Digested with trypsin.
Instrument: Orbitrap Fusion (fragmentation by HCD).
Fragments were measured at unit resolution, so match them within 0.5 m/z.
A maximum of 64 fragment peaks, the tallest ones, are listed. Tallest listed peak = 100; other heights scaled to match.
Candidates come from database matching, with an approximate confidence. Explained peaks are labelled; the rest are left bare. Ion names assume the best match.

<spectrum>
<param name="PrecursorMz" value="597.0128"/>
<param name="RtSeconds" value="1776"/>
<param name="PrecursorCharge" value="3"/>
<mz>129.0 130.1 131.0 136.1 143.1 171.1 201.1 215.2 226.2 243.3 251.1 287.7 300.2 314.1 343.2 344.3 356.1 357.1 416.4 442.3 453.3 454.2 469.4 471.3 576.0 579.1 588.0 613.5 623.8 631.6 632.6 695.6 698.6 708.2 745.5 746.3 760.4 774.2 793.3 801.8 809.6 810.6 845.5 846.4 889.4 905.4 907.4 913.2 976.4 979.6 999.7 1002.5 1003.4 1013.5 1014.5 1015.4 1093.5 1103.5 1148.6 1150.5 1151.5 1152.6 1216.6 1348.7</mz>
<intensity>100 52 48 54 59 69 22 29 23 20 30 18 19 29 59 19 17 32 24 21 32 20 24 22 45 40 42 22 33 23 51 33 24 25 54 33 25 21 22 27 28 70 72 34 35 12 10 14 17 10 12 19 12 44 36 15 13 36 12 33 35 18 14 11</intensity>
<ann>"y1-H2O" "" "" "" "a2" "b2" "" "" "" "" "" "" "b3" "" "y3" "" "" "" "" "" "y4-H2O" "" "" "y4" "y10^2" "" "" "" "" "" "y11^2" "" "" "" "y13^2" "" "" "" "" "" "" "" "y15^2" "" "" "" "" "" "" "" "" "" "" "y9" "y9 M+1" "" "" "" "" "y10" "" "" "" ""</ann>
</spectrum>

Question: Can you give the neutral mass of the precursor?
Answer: Neutral mass: 1788.017 Da; formula: (m/z − 1.00728) × 3.

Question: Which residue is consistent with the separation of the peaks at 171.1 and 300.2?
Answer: Between the peaks lies a gap of 129.1, matching glutamate (E), for which the residue mass is 129.0.

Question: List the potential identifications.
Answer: VAELILHGQEVEKPVK
How sure: secure

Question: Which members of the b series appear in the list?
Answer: b2 and b3.

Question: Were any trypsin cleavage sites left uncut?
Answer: No, none.

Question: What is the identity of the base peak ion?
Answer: What appears at m/z 129.0 is y1-H2O, namely the last residue (K), charge 1+ after loss of water.